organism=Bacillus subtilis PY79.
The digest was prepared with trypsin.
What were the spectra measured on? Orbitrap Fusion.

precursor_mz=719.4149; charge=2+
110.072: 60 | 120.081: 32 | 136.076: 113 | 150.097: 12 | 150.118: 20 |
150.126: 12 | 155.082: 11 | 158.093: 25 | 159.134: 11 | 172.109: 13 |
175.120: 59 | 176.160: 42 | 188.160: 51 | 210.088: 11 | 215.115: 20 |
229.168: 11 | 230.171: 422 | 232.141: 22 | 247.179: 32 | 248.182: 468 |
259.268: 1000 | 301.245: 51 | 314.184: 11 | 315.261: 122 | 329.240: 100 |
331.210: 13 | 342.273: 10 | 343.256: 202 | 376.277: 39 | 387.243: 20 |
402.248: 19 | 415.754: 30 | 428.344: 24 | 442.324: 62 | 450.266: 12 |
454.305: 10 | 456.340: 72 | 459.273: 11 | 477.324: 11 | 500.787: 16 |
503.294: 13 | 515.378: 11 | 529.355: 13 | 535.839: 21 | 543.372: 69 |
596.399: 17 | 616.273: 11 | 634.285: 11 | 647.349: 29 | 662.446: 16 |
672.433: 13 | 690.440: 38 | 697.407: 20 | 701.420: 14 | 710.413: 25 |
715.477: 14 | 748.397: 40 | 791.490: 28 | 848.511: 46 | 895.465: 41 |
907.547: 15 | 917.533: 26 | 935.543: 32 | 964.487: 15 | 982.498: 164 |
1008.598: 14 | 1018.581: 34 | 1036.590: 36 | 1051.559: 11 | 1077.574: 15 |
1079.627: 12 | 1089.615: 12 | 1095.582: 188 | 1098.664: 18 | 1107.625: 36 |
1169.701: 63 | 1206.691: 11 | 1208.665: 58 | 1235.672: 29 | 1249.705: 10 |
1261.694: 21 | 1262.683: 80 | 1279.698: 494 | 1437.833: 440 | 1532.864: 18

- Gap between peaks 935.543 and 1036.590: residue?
  It works out to 101.047, which fits threonine (T) (residue mass 101.048).

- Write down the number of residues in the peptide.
  Length: 12 residues.

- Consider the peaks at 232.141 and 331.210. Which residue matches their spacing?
  Taking the difference yields 99.069, in agreement with valine (V), residue mass 99.068.

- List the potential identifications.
  [+229.1629]-LISFTGSTAVGR
Match probability: 99%
Competing matches: n/a

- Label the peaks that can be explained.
  1437.833	parent
230.171	whole tag
343.256	b(1)
1095.582	y(11)
982.498	y(10)
315.261	a(1)
456.340	b(2)
543.372	b(3)
175.120	y(1)
848.511	b(6)
895.465	y(9)
748.397	y(8)
690.440	b(4)
1036.590	b(8)
1107.625	b(9)
1018.581	b(8)-18
935.543	b(7)
120.081	Imm-F
647.349	y(7)
791.490	b(5)
917.533	b(7)-18
710.413	parent-18(2+)
158.093	y(1)-17
428.344	a(2)
232.141	y(2)
215.115	y(2)-17
402.248	y(4)
662.446	a(4)
1077.574	y(11)-18
964.487	y(10)-18
907.547	a(7)
1008.598	a(8)
672.433	b(4)-18
331.210	y(3)
503.294	y(5)
1089.615	b(9)-18
1079.627	a(9)
515.378	a(3)
1206.691	b(10)
314.184	y(3)-17

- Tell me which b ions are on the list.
  b1, b2, b3, b4, b5, b6, b7, b8, b9 and b10.